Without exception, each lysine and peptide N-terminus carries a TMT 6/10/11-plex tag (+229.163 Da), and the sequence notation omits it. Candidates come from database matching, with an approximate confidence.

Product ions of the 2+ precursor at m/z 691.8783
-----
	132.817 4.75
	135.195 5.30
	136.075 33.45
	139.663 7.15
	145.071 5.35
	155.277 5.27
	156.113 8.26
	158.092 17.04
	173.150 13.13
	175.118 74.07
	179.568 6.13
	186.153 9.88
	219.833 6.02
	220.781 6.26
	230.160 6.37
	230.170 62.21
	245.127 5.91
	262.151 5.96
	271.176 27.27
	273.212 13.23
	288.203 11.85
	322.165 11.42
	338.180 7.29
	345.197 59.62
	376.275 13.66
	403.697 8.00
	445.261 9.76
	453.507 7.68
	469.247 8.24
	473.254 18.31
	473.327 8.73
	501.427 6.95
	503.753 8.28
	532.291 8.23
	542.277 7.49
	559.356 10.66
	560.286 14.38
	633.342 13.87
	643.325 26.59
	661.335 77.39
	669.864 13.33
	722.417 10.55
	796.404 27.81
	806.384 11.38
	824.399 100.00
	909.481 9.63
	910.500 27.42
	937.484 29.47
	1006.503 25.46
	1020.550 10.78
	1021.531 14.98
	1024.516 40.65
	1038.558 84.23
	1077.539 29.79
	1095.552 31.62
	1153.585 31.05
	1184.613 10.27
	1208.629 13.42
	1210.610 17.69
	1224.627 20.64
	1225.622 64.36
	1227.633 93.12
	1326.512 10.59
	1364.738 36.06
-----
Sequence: DQSTYISAIR (prob. 99%)
Modified residues: only the fixed ones | Formula: C57[13C]4H100N15[15N]O20 | Share of listed intensity explained: 65% | Backbone bonds with an ion: 9 of 9 | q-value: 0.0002 | Source protein: Nuclear RNA export factor 1 (NXF1, A0A8I3N527) | Protein positions: 345-354 | Neutral mass: 1381.742 Da | Order taken from the database: none
Annotation:
| m/z | ion |
|---|---|
| 136.075 | imm Y |
| 158.092 | y1-NH3 |
| 175.118 | y1 |
| 230.170 | whole tag |
| 271.176 | y2-NH3 |
| 288.203 | y2 |
| 345.197 | b1 |
| 445.261 | a2 |
| 473.254 | b2 |
| 532.291 | a3 |
| 542.277 | b3-H2O |
| 559.356 | y5 |
| 560.286 | b3 |
| 633.342 | a4 |
| 643.325 | b4-H2O |
| 661.335 | b4 |
| 722.417 | y6 |
| 796.404 | a5 |
| 806.384 | b5-H2O |
| 824.399 | b5 |
| 910.500 | y8 |
| 937.484 | b6 |
| 1006.503 | b7-H2O |
| 1020.550 | y9-H2O |
| 1021.531 | y9-NH3 |
| 1024.516 | b7 |
| 1038.558 | y9 |
| 1077.539 | b8-H2O |
| 1095.552 | b8 |
| 1208.629 | b9 |

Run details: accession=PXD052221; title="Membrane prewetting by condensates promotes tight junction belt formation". The sample is from Canis lupus familiaris. Experimental condition: strain: MDCK-II. The proteins underwent trypsin digestion. The mass spectrometer used for acquisition was Orbitrap Fusion Lumos.